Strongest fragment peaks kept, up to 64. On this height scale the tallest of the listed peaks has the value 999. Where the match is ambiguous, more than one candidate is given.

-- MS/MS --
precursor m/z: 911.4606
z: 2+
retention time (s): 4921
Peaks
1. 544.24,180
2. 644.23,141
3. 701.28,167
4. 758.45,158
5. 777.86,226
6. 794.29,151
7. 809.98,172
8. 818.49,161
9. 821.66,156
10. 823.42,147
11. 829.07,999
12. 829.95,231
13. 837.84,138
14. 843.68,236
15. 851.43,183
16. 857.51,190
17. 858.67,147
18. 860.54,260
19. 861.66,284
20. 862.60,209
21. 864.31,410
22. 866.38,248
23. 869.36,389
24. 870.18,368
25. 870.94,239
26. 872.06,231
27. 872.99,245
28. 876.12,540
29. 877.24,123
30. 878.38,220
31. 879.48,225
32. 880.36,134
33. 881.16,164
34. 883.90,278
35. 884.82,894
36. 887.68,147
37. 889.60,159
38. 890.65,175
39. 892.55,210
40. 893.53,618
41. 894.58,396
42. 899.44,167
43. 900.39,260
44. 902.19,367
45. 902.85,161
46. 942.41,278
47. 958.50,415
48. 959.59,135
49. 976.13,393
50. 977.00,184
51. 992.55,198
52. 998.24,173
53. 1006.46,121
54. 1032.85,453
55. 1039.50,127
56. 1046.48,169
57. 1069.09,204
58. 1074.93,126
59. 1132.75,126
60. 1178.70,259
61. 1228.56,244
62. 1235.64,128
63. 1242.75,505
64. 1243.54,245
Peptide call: [-17.0265]-QVGVGGYGYPAM[+15.9949]VALNVK (confidence 90%)
Mods: cyclisation to pyroglutamate on the N-terminus and oxidation on M12
Elemental formula: C83H128N20O24S
Theoretical neutral mass: 1820.9131 Da
Precursor error: -3.5 ppm
Matched intensity: 14%
Stretches of unproven order: Q1-Y7, A11-V13, A14-K18
Explained peaks: [(544.24, "y5"), (644.23, "b7"), (701.28, "b8"), (861.66, "y8"), (864.31, "b9"), (902.19, "p-H2O 2+"), (958.50, "y9"), (959.59, "y9 isotope"), (1178.70, "y11")]

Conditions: Proteins were proteolysed with trypsin. MS/MS fragmentation: CID. Fragments were measured at unit resolution, so match them within 0.5 m/z.